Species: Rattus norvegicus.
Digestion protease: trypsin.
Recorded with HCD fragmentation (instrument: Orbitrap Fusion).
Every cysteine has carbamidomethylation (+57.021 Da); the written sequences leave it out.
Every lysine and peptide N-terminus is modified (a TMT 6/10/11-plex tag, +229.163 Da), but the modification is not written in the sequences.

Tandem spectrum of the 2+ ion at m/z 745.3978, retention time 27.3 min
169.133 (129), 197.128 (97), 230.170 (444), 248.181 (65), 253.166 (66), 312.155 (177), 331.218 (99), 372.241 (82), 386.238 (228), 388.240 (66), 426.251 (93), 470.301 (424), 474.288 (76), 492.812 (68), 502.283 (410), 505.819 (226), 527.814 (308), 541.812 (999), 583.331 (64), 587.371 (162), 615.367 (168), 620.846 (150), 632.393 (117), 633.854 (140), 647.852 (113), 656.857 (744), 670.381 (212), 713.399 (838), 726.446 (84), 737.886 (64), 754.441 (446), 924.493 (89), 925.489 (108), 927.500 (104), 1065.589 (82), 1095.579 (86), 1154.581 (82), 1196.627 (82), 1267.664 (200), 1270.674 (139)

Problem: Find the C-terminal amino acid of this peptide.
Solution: Leucine or isoleucine, symbol L/I.

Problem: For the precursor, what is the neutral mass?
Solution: 1488.781 Da, i.e. (m/z − 1.00728) × 2.

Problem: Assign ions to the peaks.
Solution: whole tag = 230.170, internal PVD = 312.155, b1 = 331.218, b5++ = 386.238, b2 = 388.240, b6-NH3++ = 426.251, a3 = 474.288, b3 = 502.283, b8++ = 541.812, a4 = 587.371, b4 = 615.367, prec-CH4SO++ = 713.399, b5-NH3 = 754.441, b8-NH3 = 1065.589, y10-CH4SO = 1095.579

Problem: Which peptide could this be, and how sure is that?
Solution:
1. TGNIRPVDM(ox)EI, high

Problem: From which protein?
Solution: Growth arrest-specific protein 7 (Gas7, O55148), residues 412 to 422.

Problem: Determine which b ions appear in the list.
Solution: b1, b2, b3, b4, b5 and b8.

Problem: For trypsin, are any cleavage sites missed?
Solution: No missed sites.